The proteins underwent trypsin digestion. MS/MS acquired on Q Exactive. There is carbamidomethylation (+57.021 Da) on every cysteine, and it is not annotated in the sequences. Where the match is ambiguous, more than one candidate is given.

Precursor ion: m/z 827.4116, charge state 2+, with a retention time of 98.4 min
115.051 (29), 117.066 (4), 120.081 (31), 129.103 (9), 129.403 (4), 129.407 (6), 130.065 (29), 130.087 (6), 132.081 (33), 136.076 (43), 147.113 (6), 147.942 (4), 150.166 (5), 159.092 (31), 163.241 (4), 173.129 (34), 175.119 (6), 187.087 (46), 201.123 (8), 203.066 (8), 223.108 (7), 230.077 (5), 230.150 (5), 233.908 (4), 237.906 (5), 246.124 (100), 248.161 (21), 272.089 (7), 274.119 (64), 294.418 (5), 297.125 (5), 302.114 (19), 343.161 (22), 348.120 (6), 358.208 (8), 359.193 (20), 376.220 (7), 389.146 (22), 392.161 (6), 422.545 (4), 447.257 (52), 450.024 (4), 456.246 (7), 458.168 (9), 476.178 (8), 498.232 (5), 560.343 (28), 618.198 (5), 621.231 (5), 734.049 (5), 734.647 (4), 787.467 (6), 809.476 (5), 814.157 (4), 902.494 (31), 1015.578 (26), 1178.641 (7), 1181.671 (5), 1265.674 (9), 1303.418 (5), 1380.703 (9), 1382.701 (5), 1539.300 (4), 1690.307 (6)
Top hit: SWDSYIDNLIAQTK (99%)
Modifications: none | Formula: C74H112N18O25 | Monoisotopic mass: 1652.8046 Da | Error: +2.4 ppm | Explained intensity: 63% | Bonds covered: 11 of 13 | Measured neutral mass: 1652.809 Da | Order not shown by the fragments: S1-W2, N8-L9
Annotation:
246.124,a2
274.119,b2
447.257,y4
136.076,immonium Y
159.092,immonium W
902.494,y8
560.343,y5
1015.578,y9
343.161,int IDN
389.146,b3
248.161,y2
359.193,y3-NH3
302.114,int WD
458.168,b4-H2O
129.103,y1-H2O
1265.674,y11
1380.703,y12
358.208,y3-H2O
203.066,int DS
476.178,b4
376.220,y3
1178.641,y10
456.246,int IDNL
787.467,y7
130.087,y1-NH3
147.113,y1
230.077,int DN
621.231,b5-H2O
230.150,y2-H2O